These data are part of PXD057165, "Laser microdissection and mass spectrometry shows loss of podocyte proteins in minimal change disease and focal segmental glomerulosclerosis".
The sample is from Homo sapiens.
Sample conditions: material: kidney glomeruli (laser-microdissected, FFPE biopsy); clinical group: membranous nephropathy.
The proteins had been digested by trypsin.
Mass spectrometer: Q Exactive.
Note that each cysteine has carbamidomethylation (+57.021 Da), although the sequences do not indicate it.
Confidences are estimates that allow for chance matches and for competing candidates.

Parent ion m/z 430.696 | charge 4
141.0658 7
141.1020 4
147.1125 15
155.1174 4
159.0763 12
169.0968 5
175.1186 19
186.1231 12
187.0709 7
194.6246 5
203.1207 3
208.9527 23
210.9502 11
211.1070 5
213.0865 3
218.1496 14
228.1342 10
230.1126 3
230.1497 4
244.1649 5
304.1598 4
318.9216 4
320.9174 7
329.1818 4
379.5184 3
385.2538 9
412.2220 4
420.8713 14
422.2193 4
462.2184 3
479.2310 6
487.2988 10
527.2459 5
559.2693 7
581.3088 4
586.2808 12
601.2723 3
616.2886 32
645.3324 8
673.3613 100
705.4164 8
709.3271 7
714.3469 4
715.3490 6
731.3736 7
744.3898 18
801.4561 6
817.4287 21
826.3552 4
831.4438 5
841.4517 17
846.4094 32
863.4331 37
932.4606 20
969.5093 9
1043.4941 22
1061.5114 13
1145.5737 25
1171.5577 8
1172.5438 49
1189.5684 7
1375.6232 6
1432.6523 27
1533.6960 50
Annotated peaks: 175.1186 y1, 194.6246 y3++, 817.4287 y8, 932.4606 y9, 1145.5737 y11, 420.8713 y12+++, 1375.6232 y13, 1432.6523 y14, 1533.6960 y15, 187.0709 b2, 159.0763 a2
Assignment: GETGDDGRDGVGSEGRR
Confidence: 99%
Modified residues: none | Chemical formula: C64H106N26O30 | Share of listed intensity explained: 25% | Backbone bonds with an ion: 9 of 16 | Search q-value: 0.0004 | Source protein: Collagen alpha-3(VI) chain (COL6A3, P12111) | Protein positions: 2291-2307 | Residues whose order the peaks leave open: G1-E2, G7-R8, G10-E14, G15-R16